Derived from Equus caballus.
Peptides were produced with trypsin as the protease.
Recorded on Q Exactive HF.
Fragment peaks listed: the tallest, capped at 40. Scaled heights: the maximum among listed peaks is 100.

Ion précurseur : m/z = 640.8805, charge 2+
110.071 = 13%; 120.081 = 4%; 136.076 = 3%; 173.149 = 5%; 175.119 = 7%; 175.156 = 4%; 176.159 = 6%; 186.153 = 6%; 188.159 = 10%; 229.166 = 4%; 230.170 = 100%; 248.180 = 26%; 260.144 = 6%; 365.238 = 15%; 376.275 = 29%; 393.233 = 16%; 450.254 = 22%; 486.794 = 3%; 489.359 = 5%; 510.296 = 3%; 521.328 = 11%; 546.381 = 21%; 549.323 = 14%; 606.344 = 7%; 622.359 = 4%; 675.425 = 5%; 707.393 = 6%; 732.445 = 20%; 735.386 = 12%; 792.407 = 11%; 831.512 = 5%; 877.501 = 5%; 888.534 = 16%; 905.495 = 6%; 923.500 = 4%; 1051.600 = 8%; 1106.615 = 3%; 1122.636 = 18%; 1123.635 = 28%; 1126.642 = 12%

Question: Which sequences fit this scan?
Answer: [TMT6plex]-YGVGEGLK[TMT6plex] (confident, 99%)

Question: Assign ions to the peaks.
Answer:
* 136.08 = Y immonium
* 230.17 = tag ion
* 365.24 = a1
* 376.28 = y1
* 393.23 = b1
* 450.25 = b2
* 489.36 = y2
* 521.33 = a3
* 546.38 = y3
* 549.32 = b3
* 606.34 = b4
* 675.43 = y4
* 707.39 = a5
* 732.45 = y5
* 735.39 = b5
* 792.41 = b6
* 831.51 = y6
* 877.50 = a7
* 888.53 = y7
* 905.50 = b7

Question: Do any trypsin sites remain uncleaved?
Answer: No.